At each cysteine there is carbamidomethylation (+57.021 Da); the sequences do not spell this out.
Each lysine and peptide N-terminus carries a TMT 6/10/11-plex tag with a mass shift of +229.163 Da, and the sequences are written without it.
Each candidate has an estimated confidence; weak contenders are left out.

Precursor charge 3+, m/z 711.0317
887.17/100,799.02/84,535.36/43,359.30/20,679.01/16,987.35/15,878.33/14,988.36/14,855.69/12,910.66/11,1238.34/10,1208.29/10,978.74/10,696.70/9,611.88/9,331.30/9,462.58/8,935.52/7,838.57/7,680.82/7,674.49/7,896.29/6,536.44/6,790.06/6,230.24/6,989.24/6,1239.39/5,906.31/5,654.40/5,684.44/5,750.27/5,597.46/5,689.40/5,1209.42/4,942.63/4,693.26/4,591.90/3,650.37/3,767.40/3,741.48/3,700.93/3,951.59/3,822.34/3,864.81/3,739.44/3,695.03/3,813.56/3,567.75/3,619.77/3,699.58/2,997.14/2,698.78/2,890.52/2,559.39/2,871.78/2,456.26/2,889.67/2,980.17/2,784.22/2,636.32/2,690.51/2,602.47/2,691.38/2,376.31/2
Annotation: 535.36: y4 | 650.37: y5 +D | 813.56: y6 +Y | 910.66: y7 +P | 838.57: y14²⁺ | 887.17: y15²⁺ +P | 359.30: b1 +E | 456.26: b2 +P | 654.40: b4 +PT | 767.40: b5 +I | 462.58: b6²⁺ +R | 741.48: b11²⁺ | 799.02: b12²⁺ +D | 855.69: b13²⁺ +L | 935.52: b14²⁺ +C | 331.30: a1 | 878.33: y15-H2O²⁺ or y15-NH3²⁺ | 536.44: y4+i
Rank 1: EPPTIRPNSPYDLCSR
Certainty: 99%
Chemical formula: C89[13C]4H148N25[15N]O29S
Theoretical neutral mass: 2130.0731 Da
Explained intensity: 60%
Bonds covered: 11 of 15
Protein match: Ubiquitin carboxyl-terminal hydrolase 28 (USP28, Q96RU2)
Protein positions: 1045-1060
Precursor neutral mass: 2130.073 Da
Stretches of unproven order: P3-T4, P7-S9, S15-R16

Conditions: The sample was obtained from Homo sapiens. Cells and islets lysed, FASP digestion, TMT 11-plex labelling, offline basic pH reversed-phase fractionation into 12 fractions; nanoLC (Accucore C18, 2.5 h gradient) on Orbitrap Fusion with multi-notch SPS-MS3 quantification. The sample: run type: fraction series; material: hiPSC-derived pancreatic endocrine cells and adult pancreatic islets (mixed in TMT pool); extract: basic pH reversed-phase peptide fraction. Enzyme: trypsin. Fragmentation: CID; instrument: Orbitrap Fusion. Fragments were measured at unit resolution, so match them within 0.5 m/z.